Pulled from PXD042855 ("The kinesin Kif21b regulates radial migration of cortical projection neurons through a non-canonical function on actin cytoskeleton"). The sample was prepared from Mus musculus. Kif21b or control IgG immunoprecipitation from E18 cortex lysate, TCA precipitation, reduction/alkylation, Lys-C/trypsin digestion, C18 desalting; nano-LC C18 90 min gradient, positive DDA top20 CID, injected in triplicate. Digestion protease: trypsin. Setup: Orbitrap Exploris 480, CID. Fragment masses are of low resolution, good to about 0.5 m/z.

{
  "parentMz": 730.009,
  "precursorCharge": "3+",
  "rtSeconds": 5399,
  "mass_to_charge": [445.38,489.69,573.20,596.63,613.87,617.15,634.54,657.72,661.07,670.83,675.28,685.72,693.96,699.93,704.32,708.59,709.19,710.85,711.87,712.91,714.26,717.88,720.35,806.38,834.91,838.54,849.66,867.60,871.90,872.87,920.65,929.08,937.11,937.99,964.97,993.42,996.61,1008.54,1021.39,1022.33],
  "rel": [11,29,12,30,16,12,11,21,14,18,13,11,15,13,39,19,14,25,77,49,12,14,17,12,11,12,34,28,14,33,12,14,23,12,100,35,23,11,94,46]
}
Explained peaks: 849.66 -> y7 | 596.63 -> y10 2+ +TLQ | 993.42 -> y16 2+ | 445.38 -> b4 | 704.32 -> b6 +MQ | 867.60 -> b7 +Y | 996.61 -> b8 +E | 929.08 -> b15 2+ | 1021.39 -> b17 2+ +AL | 661.07 -> y11 2+ or b11-H2O 2+
Ranked matches:
1. SDLEMQYETLQEELM(+15.99)ALK selected as M+1 - low, 45%
2. SDLEMQYETLQ(+0.98)EELM(+15.99)ALK - low, 45%
Either deamidation, or the instrument picked a heavier isotope.
Protein: Keratin, type I cytoskeletal 9 (KRT9, P35527)
Location: 272-289
Organism: Homo sapiens
Precursor neutral mass: 2187.005 Da (M+1 peak)